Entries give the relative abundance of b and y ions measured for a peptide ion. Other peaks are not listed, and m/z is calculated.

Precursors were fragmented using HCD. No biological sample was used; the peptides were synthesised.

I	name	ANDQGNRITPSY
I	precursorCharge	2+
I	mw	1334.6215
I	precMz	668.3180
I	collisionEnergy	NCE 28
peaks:
182.081 [5%] [y1]
186.087 [9%] [b2]
269.113 [12%] [y2]
301.114 [6%] [b3]
366.166 [100%] [y3]
378.673 [1%] [b7++]
429.173 [2%] [b4]
435.215 [1%] [b8++]
467.214 [12%] [y4]
485.739 [5%] [b9++]
518.265 [1%] [y9++]
534.265 [3%] [b10++]
575.778 [1%] [y10++]
577.781 [3%] [b11++]
580.298 [1%] [y5]
600.237 [1%] [b6]
632.799 [1%] [y11++]
736.399 [1%] [y6]
756.338 [4%] [b7]
850.442 [2%] [y7]
869.422 [8%] [b8]
907.463 [10%] [y8]
970.470 [53%] [b9]
1035.522 [3%] [y9]
1150.549 [6%] [y10]
1154.555 [2%] [b11]
1264.592 [1%] [y11]

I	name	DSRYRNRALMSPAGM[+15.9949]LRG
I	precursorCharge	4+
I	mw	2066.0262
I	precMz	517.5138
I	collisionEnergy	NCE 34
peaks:
232.140 [10%] [y2]
316.830 [11%] [b7+++]
339.670 [6%] [b5++]
340.509 [5%] [b8+++]
345.224 [33%] [y3]
359.189 [54%] [y7++]
378.204 [9%] [b9+++]
402.705 [6%] [y8++]
421.884 [36%] [b10+++]
450.895 [86%] [b11+++]
483.246 [55%] [b12+++]
492.260 [16%] [y4]
506.925 [72%] [b13+++]
510.260 [12%] [b8++]
525.932 [43%] [b14+++]
549.281 [100%] [y5]
560.286 [6%] [y11++]
566.802 [17%] [b9++]
574.944 [11%] [b15+++]
620.318 [70%] [y6]
632.322 [19%] [b10++]
675.838 [22%] [b11++]
717.371 [33%] [y7]
788.394 [18%] [b14++]
804.403 [8%] [y8]

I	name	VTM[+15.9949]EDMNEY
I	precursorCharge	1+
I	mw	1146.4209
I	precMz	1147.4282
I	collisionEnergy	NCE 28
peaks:
348.159 [22%] [b3]
425.167 [6%] [y3]
477.201 [30%] [b4]
556.207 [13%] [y4]
592.228 [100%] [b5]
723.269 [42%] [b6]
800.277 [5%] [y6]
837.312 [33%] [b7]
947.312 [8%] [y7]
966.354 [61%] [b8]
1048.360 [11%] [y8]

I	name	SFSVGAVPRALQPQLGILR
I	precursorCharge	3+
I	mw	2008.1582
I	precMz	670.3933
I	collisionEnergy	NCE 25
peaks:
175.119 [1%] [y1]
235.108 [20%] [b2]
288.203 [1%] [y2]
322.140 [14%] [b3]
398.756 [9%] [y7++]
421.208 [2%] [b4]
458.309 [2%] [y4]
478.230 [1%] [b5]
549.267 [2%] [b6]
571.393 [1%] [y5]
607.338 [1%] [b12++]
648.335 [1%] [b7]
681.422 [26%] [y12++]
730.957 [14%] [y13++]
766.475 [19%] [y14++]
794.986 [100%] [y15++]
796.504 [14%] [y7]
844.520 [21%] [y16++]
888.036 [52%] [y17++]
924.562 [1%] [y8]
1213.669 [2%] [b12]

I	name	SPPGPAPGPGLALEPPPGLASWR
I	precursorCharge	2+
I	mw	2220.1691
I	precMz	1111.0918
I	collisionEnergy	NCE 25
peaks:
175.119 [8%] [y1]
185.092 [14%] [b2]
282.145 [5%] [b3]
339.166 [3%] [b4]
448.230 [4%] [y3]
507.256 [35%] [b6]
519.267 [5%] [y4]
604.309 [4%] [b7]
661.330 [7%] [b8]
786.426 [4%] [y7]
857.967 [18%] [y17++]
883.478 [8%] [y8]
928.489 [5%] [b11]
980.531 [100%] [y9]
1019.049 [12%] [y21++]
1067.576 [6%] [y22++]
1109.574 [8%] [y10]
1222.658 [5%] [y11]
1241.652 [41%] [b14]
1293.695 [7%] [y12]
1714.927 [10%] [y17]

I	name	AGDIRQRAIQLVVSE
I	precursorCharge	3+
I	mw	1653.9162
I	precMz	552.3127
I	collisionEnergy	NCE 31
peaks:
148.060 [29%] [y1]
235.092 [50%] [y2]
334.161 [4%] [y3]
434.741 [1%] [b8++]
491.283 [1%] [b9++]
513.278 [1%] [b5]
546.313 [3%] [y5]
555.312 [14%] [b10++]
611.854 [43%] [b11++]
661.389 [100%] [b12++]
710.923 [76%] [b13++]
754.439 [22%] [b14++]

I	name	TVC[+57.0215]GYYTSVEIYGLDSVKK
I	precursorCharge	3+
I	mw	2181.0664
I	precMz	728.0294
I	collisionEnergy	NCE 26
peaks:
147.113 [3%] [y1]
201.123 [18%] [b2]
275.208 [1%] [y2]
361.154 [5%] [b3]
455.256 [3%] [y8++]
461.308 [2%] [y4]
511.798 [2%] [y9++]
576.335 [4%] [y5]
581.239 [1%] [b5]
669.369 [2%] [y12++]
689.419 [1%] [y6]
719.893 [5%] [y13++]
746.441 [12%] [y7]
801.425 [14%] [y14++]
882.956 [9%] [y15++]
909.504 [14%] [y8]
911.467 [29%] [y16++]
991.482 [100%] [y17++]
1022.588 [6%] [y9]
1041.017 [1%] [y18++]
1151.631 [10%] [y10]
1160.493 [2%] [b10]
1250.699 [3%] [y11]
1337.731 [5%] [y12]
1438.779 [5%] [y13]
1601.842 [2%] [y14]